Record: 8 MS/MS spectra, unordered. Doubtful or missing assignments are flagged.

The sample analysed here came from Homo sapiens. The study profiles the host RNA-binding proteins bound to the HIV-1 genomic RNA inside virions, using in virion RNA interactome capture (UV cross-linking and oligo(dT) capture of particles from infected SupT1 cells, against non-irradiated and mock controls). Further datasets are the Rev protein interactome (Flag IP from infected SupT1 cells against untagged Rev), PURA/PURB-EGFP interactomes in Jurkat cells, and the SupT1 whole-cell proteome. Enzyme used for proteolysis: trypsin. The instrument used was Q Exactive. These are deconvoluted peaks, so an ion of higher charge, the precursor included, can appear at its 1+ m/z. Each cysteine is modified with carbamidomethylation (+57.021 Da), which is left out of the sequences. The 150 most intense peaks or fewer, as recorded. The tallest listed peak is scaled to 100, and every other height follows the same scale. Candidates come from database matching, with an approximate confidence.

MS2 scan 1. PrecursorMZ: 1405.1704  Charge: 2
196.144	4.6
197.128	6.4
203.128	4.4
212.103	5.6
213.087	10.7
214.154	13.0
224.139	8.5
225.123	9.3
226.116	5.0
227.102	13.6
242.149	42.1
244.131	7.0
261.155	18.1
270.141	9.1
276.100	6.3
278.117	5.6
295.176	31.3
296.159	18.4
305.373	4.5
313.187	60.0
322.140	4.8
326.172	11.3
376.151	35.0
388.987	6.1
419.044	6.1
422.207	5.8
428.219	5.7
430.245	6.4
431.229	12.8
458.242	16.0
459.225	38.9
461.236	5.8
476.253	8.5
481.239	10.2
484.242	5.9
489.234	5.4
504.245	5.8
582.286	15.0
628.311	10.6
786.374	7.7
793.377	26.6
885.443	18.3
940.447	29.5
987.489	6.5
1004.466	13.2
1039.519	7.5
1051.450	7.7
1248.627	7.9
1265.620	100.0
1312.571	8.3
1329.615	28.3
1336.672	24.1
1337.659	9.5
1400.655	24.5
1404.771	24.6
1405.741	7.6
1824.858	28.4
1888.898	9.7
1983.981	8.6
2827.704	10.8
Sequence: QLAYSTVGTPDYIAPEVFM[Oxidation]QTGYNK 0.90
Matched peaks: y_11-CH4SO 1265.620 | b_3 313.187 | b_2 242.149 | b_4-NH3 459.225 | PDY internal 376.151 | b_3-H2O 295.176 | y_8-CH4SO 940.447 | y_11 1329.615 | y_12 1400.655 | b_3-NH3 296.159 | y_2 261.155 | b_4-H2O 458.242 | y_5 582.286 | PE internal 227.102 | y_8 1004.466 | a_2 214.154 | PEV internal 326.172 | PD internal 213.087 | y_4 481.239 | y_16 1888.898 | b_2-NH3 225.123 | b_2-H2O 224.139 | b_4 476.253 | y_11-NH3 1312.571 | y_9-CH4SO 1039.519 | y_2-NH3 244.131 | M[Oxidation]Q internal 276.100 | PDYI internal 489.234 | AYS internal 322.140

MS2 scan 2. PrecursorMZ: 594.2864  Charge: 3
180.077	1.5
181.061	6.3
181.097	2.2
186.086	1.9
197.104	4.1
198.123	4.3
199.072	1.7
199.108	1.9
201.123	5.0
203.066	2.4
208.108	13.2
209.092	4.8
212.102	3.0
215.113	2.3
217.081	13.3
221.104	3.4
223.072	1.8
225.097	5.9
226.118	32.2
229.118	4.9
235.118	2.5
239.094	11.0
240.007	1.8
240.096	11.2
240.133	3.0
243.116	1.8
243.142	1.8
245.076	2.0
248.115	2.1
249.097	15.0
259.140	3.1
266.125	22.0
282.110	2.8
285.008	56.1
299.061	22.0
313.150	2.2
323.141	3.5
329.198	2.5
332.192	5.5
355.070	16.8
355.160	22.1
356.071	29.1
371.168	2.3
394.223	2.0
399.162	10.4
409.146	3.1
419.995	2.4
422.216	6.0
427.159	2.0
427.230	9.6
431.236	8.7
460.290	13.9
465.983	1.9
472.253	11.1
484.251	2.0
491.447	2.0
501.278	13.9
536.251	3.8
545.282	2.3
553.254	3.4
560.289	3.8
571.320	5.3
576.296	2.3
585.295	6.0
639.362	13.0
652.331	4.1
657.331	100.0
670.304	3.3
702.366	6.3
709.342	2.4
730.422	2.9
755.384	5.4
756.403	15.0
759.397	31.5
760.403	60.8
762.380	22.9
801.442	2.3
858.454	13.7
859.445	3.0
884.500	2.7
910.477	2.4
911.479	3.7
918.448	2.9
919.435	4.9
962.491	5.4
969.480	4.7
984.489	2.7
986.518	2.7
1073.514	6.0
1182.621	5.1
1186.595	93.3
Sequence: DEPQEPSNKVPEQQR 0.99
Matched peaks: y_5 657.331 | y_6 756.403 | a_2 217.081 | y_3 431.236 | y_10 1182.621 | y_7 884.500 | b_2 245.076

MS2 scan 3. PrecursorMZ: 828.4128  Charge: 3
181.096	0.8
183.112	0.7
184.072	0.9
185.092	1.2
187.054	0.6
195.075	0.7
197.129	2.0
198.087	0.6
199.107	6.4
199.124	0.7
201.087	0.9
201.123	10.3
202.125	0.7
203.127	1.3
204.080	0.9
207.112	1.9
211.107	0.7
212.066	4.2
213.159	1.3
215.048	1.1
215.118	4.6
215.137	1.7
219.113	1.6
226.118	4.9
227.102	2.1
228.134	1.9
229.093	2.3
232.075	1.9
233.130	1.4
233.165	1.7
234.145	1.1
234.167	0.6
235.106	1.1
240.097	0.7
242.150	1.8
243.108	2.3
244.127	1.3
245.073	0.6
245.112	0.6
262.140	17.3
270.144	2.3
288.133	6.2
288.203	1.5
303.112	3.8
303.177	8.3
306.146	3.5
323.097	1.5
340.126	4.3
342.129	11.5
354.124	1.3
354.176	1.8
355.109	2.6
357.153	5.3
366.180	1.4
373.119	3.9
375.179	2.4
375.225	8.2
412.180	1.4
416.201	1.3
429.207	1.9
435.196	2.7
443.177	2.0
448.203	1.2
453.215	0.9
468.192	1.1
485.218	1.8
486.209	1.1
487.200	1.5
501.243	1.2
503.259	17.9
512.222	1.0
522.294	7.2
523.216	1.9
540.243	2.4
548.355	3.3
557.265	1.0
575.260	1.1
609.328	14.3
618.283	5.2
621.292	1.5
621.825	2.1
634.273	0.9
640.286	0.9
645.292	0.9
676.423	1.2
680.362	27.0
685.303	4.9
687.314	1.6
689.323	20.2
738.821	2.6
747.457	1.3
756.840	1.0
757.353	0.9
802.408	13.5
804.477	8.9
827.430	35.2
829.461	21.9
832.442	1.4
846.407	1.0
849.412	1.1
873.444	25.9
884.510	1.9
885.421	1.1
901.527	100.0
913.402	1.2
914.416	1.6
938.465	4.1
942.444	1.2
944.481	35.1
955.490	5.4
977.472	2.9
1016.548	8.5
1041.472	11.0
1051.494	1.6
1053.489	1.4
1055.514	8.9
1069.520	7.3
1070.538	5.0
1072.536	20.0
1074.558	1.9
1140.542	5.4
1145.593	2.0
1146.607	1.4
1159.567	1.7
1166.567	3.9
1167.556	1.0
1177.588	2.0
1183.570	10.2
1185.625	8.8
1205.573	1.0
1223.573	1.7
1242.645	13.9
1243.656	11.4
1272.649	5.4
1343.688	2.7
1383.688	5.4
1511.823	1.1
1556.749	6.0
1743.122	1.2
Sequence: GLTM[Oxidation]LDHEQVTPEDPGAQFLIR 0.99
Matched peaks: y_8 901.527 | y_11 1242.645 | PED internal 342.129 | y_11+i 1243.656 | b_9 1041.472 | y_7 804.477 | y_9 1016.548 | b_10 1140.542 | PGA internal 226.118 | y_4 548.355 | b_9-CH4SO 977.472 | y_12 1343.688 | y_11²⁺ 621.825 | y_10 1145.593 | b_11-CH4SO 1177.588 | TPED internal 443.177 | y_8-NH3 884.510 | PGAQ internal 354.176 | b_11-H2O 1223.573 | y_2 288.203 | b_11²⁺ 621.292 | LDH internal 366.180 | y_6 747.457 | y_5 676.423 | b_8-H2O²⁺ 448.203 | b_8 913.402 | PGAQF internal 501.243 | b_8-CH4SO 849.412 | b_9-H2O²⁺ 512.222

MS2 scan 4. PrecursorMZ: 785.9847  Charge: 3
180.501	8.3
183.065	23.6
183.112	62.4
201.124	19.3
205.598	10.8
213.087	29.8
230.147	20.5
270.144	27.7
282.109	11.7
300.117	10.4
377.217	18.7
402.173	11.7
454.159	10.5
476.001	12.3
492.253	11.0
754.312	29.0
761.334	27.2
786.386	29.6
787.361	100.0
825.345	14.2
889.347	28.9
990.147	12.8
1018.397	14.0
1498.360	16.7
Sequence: ISSPDYKDCNSAEAM[Oxidation]DDFM[Oxidation]K 0.60
Matched peaks: b_2-H2O 183.112 | y_6-CH4SO 754.312 | y_7 889.347 | b_3-H2O 270.144 | b_2 201.124 | y_3-CH4SO 377.217 | y_7-CH4SO 825.345 | y_8 1018.397 | SPD-H2O internal 282.109 | SPD internal 300.117

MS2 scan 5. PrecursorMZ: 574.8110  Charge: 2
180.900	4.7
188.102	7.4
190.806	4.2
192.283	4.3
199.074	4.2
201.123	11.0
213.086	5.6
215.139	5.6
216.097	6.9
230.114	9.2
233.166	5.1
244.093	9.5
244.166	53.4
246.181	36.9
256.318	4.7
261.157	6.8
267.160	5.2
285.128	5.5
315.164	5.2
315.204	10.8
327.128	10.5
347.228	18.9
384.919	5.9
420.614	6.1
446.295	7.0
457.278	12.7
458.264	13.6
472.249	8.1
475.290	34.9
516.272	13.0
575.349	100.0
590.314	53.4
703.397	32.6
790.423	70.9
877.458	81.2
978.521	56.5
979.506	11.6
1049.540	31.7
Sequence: VATSSLDQTVK 0.99
Matched peaks: y_8 877.458 | y_7 790.423 | y_9 978.521 | a_3 244.166 | y_5 590.314 | y_2 246.181 | y_4 475.290 | y_6 703.397 | y_10 1049.540 | y_3 347.228 | y_4-NH3 458.264 | y_10-H2O²⁺ 516.272 | y_4-H2O 457.278 | SL internal 201.123 | DQ internal 244.093 | QT internal 230.114 | DQ-CO internal 216.097

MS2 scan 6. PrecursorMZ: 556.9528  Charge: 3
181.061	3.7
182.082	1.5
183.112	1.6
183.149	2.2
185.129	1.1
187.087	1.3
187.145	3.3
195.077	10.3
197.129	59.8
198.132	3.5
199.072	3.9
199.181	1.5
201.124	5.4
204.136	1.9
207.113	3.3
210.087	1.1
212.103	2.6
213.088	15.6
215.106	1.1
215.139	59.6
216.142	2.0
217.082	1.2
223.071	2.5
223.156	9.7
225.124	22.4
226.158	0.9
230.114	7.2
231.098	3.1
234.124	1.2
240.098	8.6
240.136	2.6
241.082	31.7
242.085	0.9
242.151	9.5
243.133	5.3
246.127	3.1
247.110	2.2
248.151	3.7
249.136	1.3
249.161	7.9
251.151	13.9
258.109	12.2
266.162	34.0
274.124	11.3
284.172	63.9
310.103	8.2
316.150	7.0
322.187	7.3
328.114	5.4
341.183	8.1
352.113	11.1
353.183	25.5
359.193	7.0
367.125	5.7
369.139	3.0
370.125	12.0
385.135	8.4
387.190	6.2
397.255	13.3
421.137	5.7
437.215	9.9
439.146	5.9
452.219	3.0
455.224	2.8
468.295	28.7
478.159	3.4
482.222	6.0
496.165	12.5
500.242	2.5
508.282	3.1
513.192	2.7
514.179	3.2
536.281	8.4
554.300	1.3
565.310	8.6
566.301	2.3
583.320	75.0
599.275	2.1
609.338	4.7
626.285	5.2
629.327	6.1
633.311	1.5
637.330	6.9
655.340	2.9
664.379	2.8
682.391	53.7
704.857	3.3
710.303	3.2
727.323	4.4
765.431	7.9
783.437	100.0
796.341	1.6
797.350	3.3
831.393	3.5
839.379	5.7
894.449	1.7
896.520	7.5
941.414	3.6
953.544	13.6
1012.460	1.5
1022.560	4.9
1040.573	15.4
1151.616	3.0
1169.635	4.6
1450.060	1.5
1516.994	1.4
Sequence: ELQEESGLTVDALHK 0.99
Matched peaks: y_7 783.437 | y_5 583.320 | y_2 284.172 | a_2 215.139 | y_6 682.391 | y_2-H2O 266.162 | y_4 468.295 | b_3-H2O 353.183 | b_2-H2O 225.124 | y_10 1040.573 | LH internal 251.151 | y_9 953.544 | y_3 397.255 | QE internal 258.109 | DALH internal 437.215 | LH-CO internal 223.156 | LQ internal 242.151 | QE-H2O internal 240.098 | y_5-H2O 565.310 | y_7-H2O 765.431 | y_8 896.520 | ALH internal 322.187 | QE-CO internal 230.114 | SGLT internal 359.193 | TVD internal 316.150 | ESGL internal 387.190 | b_4-H2O 482.222 | TV internal 201.124 | b_2 243.133 | y_10-H2O 1022.560 | y_11 1169.635 | ES-H2O internal 199.072 | y_13-H2O²⁺ 704.857 | y_11-H2O 1151.616 | y_6-H2O 664.379 | b_4 500.242 | y_5-NH3 566.301 | a_2+i 216.142 | TV-H2O internal 183.112 | ES internal 217.082 | AL internal 185.129

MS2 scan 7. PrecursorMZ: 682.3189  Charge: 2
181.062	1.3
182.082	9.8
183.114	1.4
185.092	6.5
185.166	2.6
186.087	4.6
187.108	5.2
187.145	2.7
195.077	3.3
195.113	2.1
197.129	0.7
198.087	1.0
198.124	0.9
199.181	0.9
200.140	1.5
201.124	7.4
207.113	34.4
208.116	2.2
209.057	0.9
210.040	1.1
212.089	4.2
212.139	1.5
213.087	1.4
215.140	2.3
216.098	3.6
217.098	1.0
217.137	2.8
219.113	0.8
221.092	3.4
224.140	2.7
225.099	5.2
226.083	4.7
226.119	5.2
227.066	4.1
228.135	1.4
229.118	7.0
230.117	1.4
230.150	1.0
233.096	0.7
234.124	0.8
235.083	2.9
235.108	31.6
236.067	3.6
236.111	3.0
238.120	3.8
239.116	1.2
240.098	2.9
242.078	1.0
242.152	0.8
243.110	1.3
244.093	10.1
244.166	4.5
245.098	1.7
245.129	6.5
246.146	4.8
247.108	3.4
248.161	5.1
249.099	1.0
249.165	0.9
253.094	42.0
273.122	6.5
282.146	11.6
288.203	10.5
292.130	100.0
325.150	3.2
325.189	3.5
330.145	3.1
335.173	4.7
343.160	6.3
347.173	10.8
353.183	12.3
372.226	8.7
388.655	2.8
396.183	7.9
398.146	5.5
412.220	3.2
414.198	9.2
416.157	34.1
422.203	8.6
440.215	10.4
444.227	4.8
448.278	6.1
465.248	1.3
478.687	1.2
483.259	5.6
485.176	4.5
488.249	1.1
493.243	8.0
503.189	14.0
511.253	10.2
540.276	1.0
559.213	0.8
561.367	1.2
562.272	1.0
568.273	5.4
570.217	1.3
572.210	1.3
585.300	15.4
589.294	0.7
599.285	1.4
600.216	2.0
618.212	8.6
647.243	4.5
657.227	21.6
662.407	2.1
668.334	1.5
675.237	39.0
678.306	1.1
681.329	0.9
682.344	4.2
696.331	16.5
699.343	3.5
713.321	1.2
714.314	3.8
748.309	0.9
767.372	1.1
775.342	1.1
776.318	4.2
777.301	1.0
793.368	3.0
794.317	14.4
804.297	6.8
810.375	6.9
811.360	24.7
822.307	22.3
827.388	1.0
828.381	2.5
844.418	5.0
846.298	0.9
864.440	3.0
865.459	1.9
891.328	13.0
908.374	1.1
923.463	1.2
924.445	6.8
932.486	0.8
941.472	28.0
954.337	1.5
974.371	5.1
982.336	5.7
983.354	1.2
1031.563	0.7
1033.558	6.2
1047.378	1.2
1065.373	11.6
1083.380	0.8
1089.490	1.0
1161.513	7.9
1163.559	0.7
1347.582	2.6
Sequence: AYGMPPSASAGQNL 0.90
Matched peaks: b_3 292.130 | a_2 207.113 | b_2 235.108 | y_10 941.472 | PPSA internal 353.183 | PPS internal 282.146 | PPSAS internal 440.215 | PPSASA internal 511.253 | y_4-NH3 414.198 | y_2-NH3 229.118 | y_10-NH3 924.445 | PSAS internal 343.160 | y_9 844.418 | y_2 246.146 | SAG internal 216.098 | b_2+i 236.111 | a_2+i 208.116 | y_2-H2O 228.135 | y_10-H2O 923.463 | b_8 775.342 | b_2-H2O 217.098 | SAG-H2O internal 198.087 | y_9-NH3 827.388 | y_6 589.294

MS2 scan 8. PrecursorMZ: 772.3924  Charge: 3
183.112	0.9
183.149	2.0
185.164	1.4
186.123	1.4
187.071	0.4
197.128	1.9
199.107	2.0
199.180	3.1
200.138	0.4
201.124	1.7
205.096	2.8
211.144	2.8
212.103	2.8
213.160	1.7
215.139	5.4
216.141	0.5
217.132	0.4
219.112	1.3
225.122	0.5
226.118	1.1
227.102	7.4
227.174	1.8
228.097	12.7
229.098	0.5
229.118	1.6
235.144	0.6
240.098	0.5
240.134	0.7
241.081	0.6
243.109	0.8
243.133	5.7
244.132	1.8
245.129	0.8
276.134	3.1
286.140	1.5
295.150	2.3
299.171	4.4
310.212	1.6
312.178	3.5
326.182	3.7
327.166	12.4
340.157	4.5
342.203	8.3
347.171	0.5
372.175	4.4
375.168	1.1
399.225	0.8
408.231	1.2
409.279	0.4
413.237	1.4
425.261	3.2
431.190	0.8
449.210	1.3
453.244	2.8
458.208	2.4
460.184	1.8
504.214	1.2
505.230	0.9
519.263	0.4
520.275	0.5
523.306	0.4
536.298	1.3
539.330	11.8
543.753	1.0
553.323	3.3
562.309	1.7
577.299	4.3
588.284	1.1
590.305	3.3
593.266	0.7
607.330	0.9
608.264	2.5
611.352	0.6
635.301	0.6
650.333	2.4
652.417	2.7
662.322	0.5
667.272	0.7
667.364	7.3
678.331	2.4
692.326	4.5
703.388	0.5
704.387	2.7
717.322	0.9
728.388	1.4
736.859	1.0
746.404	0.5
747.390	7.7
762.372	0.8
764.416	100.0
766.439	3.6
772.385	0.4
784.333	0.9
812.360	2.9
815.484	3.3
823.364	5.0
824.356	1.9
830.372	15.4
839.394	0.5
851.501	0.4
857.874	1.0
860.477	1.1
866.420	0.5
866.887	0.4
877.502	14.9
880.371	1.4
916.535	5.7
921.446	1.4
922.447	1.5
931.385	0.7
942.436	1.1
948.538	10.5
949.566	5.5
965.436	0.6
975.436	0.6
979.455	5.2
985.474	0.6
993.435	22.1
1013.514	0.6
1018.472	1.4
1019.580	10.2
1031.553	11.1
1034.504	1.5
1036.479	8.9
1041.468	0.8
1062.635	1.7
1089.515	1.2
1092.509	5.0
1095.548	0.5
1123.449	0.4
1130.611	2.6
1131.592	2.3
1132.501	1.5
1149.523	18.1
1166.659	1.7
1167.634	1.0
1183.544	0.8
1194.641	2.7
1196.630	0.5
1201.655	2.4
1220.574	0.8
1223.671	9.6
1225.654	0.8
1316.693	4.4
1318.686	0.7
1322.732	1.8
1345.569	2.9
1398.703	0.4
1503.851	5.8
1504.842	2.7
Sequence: [Acetyl]-AGGVMDKEYVGFAALPNQLHR 0.99
Matched peaks: y_6 764.416 | b_9 993.435 | b_11 1149.523 | b_8 830.372 | y_7 877.502 | b_3 228.097 | b_4 327.166 | y_8 948.538 | y_9 1019.580 | y_11 1223.671 | y_6-NH3 747.390 | y_5 667.364 | b_10 1092.509 | a_4 299.171 | y_2 312.178 | y_4 553.323 | PNQLH internal 590.305 | y_3 425.261 | GFA internal 276.134 | b_8-H2O 812.360 | LP internal 211.144 | LPNQ internal 453.244 | GF internal 205.096 | PN internal 212.103 | b_5 458.208 | y_5-NH3 650.333 | y_2-NH3 295.150 | LP-CO internal 183.149 | DK internal 244.132 | y_12 1322.732 | b_11-NH3 1132.501 | y_4-NH3 536.298 | FA internal 219.112 | y_3-NH3 408.231 | MDKE internal 504.214 | MDK internal 375.168 | y_7-NH3 860.477 | NQ internal 243.109 | a_9 965.436 | b_9-H2O 975.436 | KEYV internal 520.275 | GFAA internal 347.171